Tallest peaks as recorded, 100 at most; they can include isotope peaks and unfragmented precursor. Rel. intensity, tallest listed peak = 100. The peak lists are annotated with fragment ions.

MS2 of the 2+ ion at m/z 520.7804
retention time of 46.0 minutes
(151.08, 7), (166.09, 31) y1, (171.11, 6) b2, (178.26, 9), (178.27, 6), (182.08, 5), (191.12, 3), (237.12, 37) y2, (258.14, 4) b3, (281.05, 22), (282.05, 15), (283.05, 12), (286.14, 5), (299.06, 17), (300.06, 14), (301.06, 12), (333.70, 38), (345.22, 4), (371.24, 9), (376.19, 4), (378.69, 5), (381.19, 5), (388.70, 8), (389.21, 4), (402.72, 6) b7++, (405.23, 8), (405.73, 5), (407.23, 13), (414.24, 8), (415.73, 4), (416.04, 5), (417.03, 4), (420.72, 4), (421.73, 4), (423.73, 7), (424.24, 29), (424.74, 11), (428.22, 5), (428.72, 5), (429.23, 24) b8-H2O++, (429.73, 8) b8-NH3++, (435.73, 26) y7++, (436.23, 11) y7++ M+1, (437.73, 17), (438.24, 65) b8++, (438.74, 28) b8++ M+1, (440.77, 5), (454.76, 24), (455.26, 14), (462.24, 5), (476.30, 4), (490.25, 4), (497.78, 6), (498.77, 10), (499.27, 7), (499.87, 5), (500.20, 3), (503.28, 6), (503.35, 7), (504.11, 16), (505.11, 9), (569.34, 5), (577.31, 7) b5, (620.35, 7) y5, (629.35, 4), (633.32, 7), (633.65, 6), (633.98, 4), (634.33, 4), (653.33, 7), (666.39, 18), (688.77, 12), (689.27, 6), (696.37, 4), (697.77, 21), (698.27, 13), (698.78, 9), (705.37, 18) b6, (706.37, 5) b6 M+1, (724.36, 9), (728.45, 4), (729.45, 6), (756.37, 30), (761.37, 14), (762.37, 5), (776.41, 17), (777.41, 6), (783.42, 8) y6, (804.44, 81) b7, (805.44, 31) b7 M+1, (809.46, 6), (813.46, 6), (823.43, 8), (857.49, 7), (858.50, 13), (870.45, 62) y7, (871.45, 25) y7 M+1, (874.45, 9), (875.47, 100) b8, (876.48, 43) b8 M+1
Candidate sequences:
- AVSYRQVAF | 0.99
Chemical formula: C48H73N13O13 | Theoretical neutral mass: 1039.5451 Da | Precursor mass error: +1.1 ppm | Matched intensity: 47% | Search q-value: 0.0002 | Protein: Phosphatidylinositol-binding clathrin assembly protein (PICALM, Q13492) | Location: 135-143 | Species: Homo sapiens | Precursor neutral mass: 1039.546 Da

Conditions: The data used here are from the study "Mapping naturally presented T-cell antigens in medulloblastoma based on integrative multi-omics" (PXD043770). The sample material stems from Homo sapiens. Experimental condition: material: brain tumor tissue; clinical group: medulloblastoma; extract: HLA class I immunoprecipitation (W6/32). The peptides were measured without protease digestion. Instrument used: Orbitrap Fusion Lumos. Fragmentation used: CID.